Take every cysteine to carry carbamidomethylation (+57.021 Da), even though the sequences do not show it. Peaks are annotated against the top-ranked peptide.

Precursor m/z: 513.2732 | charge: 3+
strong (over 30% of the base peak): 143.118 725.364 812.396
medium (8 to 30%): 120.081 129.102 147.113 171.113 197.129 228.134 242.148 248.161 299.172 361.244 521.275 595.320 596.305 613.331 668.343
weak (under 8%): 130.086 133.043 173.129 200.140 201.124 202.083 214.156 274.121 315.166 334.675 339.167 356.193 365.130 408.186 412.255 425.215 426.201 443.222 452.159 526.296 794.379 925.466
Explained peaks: y1 +K = 147.113, y2 +T = 248.161, y3 +L = 361.244, y4 +C = 521.275, y5 +F = 668.343, y5++ = 334.675, y6 +G = 725.364, y7 +S = 812.396, b2 +AV = 171.113, b3 +Q = 299.172, b4 +L = 412.255, b5 +N = 526.296, b6 +S = 613.331, y1-H2O = 129.102, y1-NH3 = 130.086, y7-H2O = 794.379, b6-H2O = 595.320, b6-NH3 = 596.305, a2 = 143.118, internal SL-CO = 173.129, internal VQ-CO = 200.140, internal SL = 201.124, internal NS = 202.083, internal QL-CO = 214.156, internal VQ = 228.134, internal QL = 242.148, internal CL = 274.121, internal LNS = 315.166, internal QLN = 356.193, internal GFC = 365.130, internal QLNS = 443.222, internal SGFC = 452.159, imm F = 120.081, imm C(cam) = 133.043
Likeliest peptide: AVQLNSLSGFCLTK
Posterior probability: 99%
Modifications: only the fixed ones; Mass error: +0.5 ppm; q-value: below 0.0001; Species: Escherichia coli

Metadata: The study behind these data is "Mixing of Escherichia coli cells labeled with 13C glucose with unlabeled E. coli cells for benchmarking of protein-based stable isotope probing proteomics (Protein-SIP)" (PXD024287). Taxonomy: Escherichia coli. Sample conditions: strain: K-12; material: cell pellet; medium: M9 minimal medium with glucose. Protease used: trypsin. Acquired on Q Exactive Plus with HCD.